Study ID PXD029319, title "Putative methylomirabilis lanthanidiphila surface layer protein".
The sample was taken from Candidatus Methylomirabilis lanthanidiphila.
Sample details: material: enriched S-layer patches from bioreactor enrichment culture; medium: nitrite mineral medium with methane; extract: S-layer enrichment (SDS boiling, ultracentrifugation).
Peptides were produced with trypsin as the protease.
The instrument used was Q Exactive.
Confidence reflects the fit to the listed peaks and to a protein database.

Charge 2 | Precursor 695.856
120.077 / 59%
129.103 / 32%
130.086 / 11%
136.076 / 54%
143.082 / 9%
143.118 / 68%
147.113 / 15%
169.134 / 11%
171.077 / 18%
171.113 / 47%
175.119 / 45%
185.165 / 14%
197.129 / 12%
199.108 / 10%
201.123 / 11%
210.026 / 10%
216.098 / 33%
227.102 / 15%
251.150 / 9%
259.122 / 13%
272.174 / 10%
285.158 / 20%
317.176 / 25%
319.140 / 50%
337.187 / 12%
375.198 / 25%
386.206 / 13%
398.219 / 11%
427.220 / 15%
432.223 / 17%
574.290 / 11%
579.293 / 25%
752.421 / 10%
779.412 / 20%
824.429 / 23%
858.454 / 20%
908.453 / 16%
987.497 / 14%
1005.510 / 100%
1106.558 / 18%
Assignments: y8 at 1005.510, a2 at 143.118, immonium Y at 136.076, y2 at 319.140, b2 at 171.113, NT internal at 216.098, y4 at 579.293, y6 at 779.412, b3 at 285.158, y9 at 1106.558, y3 at 432.223, y7 at 908.453, PESI internal at 427.220, PE internal at 227.102, y8-H2O at 987.497, b4 at 386.206, FLH internal at 398.219, PESIF internal at 574.290, SI internal at 201.123, TP internal at 199.108, LH internal at 251.150
First choice: AVNTPESIFLHY
Assignment confidence: almost certain
Lower-ranked matches: none found
Modified residues: none
Monoisotopic mass: 1389.6929 Da
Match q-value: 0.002
From protein: Methane monooxygenase (MELA_02441, A0A564ZMG2)
Protein positions: 74-85
Measured neutral mass: 1389.697 Da
Peptide ends: one end was not made by the enzyme
Order taken from the database: A1-V2, S7-I8, H11-Y12